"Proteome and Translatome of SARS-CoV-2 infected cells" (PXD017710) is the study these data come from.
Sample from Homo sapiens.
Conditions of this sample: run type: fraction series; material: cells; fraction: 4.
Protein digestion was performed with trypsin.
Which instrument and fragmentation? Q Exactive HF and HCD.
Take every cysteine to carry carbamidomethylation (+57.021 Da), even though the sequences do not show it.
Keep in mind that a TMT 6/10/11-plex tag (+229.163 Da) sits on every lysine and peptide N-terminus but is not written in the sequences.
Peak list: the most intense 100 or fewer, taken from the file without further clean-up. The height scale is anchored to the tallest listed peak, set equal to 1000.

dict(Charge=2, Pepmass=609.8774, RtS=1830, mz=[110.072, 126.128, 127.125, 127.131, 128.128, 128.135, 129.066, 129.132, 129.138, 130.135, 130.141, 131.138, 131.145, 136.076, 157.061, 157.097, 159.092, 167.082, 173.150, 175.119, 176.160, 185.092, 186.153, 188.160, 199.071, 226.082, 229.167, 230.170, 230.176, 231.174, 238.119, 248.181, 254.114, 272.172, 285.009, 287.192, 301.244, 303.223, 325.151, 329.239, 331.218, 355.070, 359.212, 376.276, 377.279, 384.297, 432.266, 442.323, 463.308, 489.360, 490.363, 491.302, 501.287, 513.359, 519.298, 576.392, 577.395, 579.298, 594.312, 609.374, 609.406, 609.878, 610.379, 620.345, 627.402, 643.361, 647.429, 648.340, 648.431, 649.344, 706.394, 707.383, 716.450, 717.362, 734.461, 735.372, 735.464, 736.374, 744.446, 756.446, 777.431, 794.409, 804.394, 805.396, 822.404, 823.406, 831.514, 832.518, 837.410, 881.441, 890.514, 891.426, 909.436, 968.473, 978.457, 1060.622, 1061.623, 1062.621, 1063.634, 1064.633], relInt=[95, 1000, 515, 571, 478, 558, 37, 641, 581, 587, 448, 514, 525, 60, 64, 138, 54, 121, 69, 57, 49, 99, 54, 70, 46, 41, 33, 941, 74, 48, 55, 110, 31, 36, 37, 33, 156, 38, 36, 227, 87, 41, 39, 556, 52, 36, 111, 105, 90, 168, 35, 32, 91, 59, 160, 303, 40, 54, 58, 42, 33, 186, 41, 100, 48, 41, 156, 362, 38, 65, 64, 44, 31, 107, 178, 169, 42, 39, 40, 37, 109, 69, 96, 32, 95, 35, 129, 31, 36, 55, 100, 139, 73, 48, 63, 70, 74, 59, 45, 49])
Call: VIANESK (confident, 99%)
Modifications: only the fixed ones; Precursor mass error: +1.4 ppm; Bond coverage: 6 of 6; Taxon: Homo sapiens
Identified fragments: 126.128 reporter, 127.125 reporter, 127.131 reporter, 128.128 reporter, 128.135 reporter, 129.132 reporter, 129.138 reporter, 130.135 reporter, 130.141 reporter, 131.138 reporter, 131.145 reporter, 230.170 cleaved tag, 231.174 cleaved tag M+1, 301.244 a1, 329.239 b1, 376.276 y1, 377.279 y1 M+1, 442.323 b2, 463.308 y2, 513.359 b3, 609.878 parent 2+, 610.379 parent 2+ M+1, 627.402 b4, 706.394 y4, 756.446 b5, 777.431 y5, 890.514 y6